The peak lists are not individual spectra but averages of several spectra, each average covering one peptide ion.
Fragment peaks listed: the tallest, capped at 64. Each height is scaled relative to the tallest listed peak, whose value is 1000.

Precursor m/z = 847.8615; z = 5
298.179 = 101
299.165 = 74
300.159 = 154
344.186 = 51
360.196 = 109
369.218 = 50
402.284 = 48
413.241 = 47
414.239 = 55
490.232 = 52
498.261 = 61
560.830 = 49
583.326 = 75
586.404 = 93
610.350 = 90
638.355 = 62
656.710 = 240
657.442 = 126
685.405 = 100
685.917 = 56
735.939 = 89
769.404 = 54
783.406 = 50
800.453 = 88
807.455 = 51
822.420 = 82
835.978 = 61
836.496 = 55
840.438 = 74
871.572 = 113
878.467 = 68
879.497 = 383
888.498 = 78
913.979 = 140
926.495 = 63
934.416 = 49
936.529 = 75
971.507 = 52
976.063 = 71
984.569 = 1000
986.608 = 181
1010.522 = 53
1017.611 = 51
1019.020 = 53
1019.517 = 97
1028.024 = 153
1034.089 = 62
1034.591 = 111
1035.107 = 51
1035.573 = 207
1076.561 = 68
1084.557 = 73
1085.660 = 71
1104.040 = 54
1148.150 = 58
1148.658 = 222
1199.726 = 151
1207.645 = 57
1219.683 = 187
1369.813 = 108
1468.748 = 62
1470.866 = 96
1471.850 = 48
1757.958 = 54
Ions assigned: y19^2+ at 984.569 | y17^2+ at 879.497 | y19^3+ at 656.710 | b10 at 1148.658 | b9 at 1035.573 | b11 at 1219.683 | y9 at 986.608 | b3 at 300.159 | y11 at 1199.726 | y6 at 657.442 | y8 at 871.572 | y20^2+ isotope at 1034.591 | y13 at 1369.813 | int PIS at 298.179 | y13^2+ at 685.405 | b18-18^2+ at 1019.517 | y14 at 1470.866 | y5 at 586.404 | b11^2+ at 610.350 | y14^2+ at 735.939 | y15^2+ at 800.453 | b8 at 888.498 | y10 at 1085.660 | y19-17^2+ at 976.063 | b19-17^2+ at 1076.561 | y20^2+ at 1034.089 | int PISAE at 498.261 | y16^2+ at 835.978 | y22^2+ at 1148.150 | y13^2+ isotope at 685.917 | y17 at 1757.958 | y20^2+ 2nd isotope at 1035.107 | b14^2+ at 783.406 | int PISA at 369.218 | y14 isotope at 1471.850 | y3 at 402.284 | b4 at 413.241
Interpretation: ADLLPHLQFLASQMN[Deamidated]FLDIVPISAETGLNVDTIAAIVRK (99%)
Modifications: deamidation on N15
Theoretical neutral mass: 4234.2712 Da
Bond coverage: 22 of 38
Source protein: GTPase Era (era, P06616)
Order not fixed by the main ion series: A1-L3, P5-Q8, S12-M14, N15-L17, D18-I19, P21-I22, G27-L28, T32-I33, A35-I36, V37-K39

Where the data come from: Sample from Escherichia coli. The fragments were produced by HCD.